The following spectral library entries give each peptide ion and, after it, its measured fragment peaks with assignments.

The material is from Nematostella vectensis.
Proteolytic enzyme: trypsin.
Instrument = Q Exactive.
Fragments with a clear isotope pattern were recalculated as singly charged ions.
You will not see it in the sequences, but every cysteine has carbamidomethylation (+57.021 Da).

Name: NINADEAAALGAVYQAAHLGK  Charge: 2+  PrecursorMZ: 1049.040
(186.087 7%) [int(NA)]
(200.139 22%) [a2]
(204.134 5%) [y2]
(228.134 21%) [b2]
(230.113 3%)
(251.150 4%) [int(HL)]
(301.114 5%) [int(NAD)]
(316.114 4%) [int(ADE)]
(317.218 9%) [y3]
(325.151 3%) [b3-NH3]
(327.165 4%)
(342.177 11%) [b3]
(393.176 4%)
(413.213 12%) [b4]
(430.155 6%) [int(NADE)]
(454.277 19%) [y4]
(501.194 4%)
(511.216 4%) [b5-NH3]
(525.313 11%) [y5]
(528.239 8%) [b5]
(572.224 3%)
(596.351 12%) [y6]
(626.239 4%)
(640.257 6%) [b6-NH3]
(643.265 4%)
(657.284 9%) [b6]
(707.385 3%) [y7-NH3]
(711.298 10%) [b7-NH3]
(724.410 8%) [y7]
(728.319 12%) [b7]
(756.350 3%)
(765.301 4%)
(782.330 11%) [b8-NH3]
(798.387 5%)
(799.359 14%) [b8]
(836.343 4%)
(853.366 11%) [b9-NH3]
(854.354 4%)
(870.392 18%) [b9]
(887.472 31%) [y8]
(911.471 14%)
(966.454 7%) [b10-NH3]
(983.481 11%) [b10]
(986.536 20%) [y9]
(997.509 3%)
(1024.554 3%)
(1057.578 17%) [y10]
(1095.590 9%)
(1111.540 3%) [b12]
(1114.599 100%) [y11]
(1227.683 51%) [y12]
(1298.720 52%) [y13]
(1337.766 6%)
(1369.757 43%) [y14]
(1440.792 28%) [y15]
(1478.692 5%)
(1569.840 13%) [y16]
(1684.865 19%) [y17]
(1755.907 8%) [y18]
(1869.940 10%) [y19]
(1869.955 3%)
(1990.985 5%)
(2080.043 15%)
(2097.079 68%) [parent]
Certainty: very strong

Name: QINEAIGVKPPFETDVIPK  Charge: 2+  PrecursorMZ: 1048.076
(147.113 12%) [y1]
(197.129 5%)
(214.155 9%) [a2]
(226.155 17%) [y2-H2O]
(242.150 7%) [b2]
(244.094 10%) [int(NE)]
(244.165 100%) [y2]
(315.130 19%) [int(NEA)]
(339.165 8%) [b3-NH3]
(356.192 3%) [b3]
(357.249 11%) [y3]
(428.214 8%) [int(INEA)]
(456.319 8%) [y4]
(467.225 4%) [b4-H2O]
(468.208 15%) [b4-NH3]
(471.223 6%) [int(PPFE)]
(485.236 9%) [b4]
(522.220 4%)
(538.262 6%) [b5-H2O]
(539.246 22%) [b5-NH3]
(556.272 21%) [b5]
(584.304 4%)
(634.318 3%)
(651.348 3%) [b6-H2O]
(652.332 13%) [b6-NH3]
(669.362 12%) [b6]
(687.298 19%) [int(PPFETD)]
(709.352 12%) [b7-NH3]
(712.367 4%)
(726.376 8%) [b7]
(786.365 17%)
(807.435 4%) [b8-H2O]
(808.426 12%) [b8-NH3]
(815.395 12%)
(825.445 17%) [b8]
(899.449 34%)
(914.461 16%)
(917.484 4%) [b17-H2O++]
(971.482 12%)
(1027.543 31%) [y9-H2O]
(1039.570 15%) [parent-NH3++]
(1045.563 3%) [y9]
(1070.548 10%)
(1084.572 3%)
(1142.608 63%) [y10]
(1155.619 4%)
(1183.634 20%)
(1270.704 23%) [y11]
(1296.717 6%)
(1426.794 33%) [y13]
(1497.739 4%)
(1539.873 10%) [y14]
(1610.881 9%)
(1610.905 4%) [y15]
(1621.826 14%) [b15-H2O]
(1623.809 5%)
(1639.830 18%) [b15]
(1721.891 5%) [b16-NH3]
(1738.903 10%) [b16]
(1834.979 5%)
(1835.962 11%)
(1851.986 40%) [b17]
(1853.997 9%) [y17]
(2079.117 41%)
Certainty: very strong